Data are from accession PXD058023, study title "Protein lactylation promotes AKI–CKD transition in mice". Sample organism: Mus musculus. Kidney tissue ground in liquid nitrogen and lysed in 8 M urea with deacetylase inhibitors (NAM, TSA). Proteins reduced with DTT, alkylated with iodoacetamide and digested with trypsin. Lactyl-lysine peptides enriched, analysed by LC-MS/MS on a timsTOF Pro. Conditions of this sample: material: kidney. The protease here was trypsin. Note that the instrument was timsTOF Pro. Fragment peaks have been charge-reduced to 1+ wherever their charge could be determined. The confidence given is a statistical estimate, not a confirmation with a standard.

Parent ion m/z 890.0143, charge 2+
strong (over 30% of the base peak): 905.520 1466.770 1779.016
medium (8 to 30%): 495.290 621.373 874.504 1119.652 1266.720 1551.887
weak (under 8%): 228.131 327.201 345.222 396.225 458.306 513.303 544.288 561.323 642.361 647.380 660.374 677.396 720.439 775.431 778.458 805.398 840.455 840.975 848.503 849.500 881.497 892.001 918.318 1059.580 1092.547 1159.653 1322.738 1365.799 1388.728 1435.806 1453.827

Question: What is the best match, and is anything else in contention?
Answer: VQVSVFK[hydroxyisobutyryl]GQVYILGR
Probability: 0.90
Also possible: -

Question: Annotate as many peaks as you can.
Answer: 228.131 = b2 | 327.201 = b3 | 345.222 = y3 | 396.225 = b4-H2O | 458.306 = y4 | 495.290 = b5-H2O | 513.303 = b5 | 621.373 = y5 | 642.361 = b6-H2O | 660.374 = b6 | 720.439 = y6 | 848.503 = y7 | 874.504 = b7 | 881.497 = precursor-NH3²⁺ | 905.520 = y8 | 1059.580 = b9 | 1119.652 = y9 | 1266.720 = y10 | 1365.799 = y11 | 1435.806 = y12-NH3 | 1551.887 = y13 | 1779.016 = precursor

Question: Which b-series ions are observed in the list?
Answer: b2, b3, b5, b6, b7 and b9.

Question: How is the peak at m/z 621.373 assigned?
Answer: For m/z 621.373, the assignment is y5: the last 5 residues (YILGR), charge 1+.

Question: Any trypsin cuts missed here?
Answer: It has none.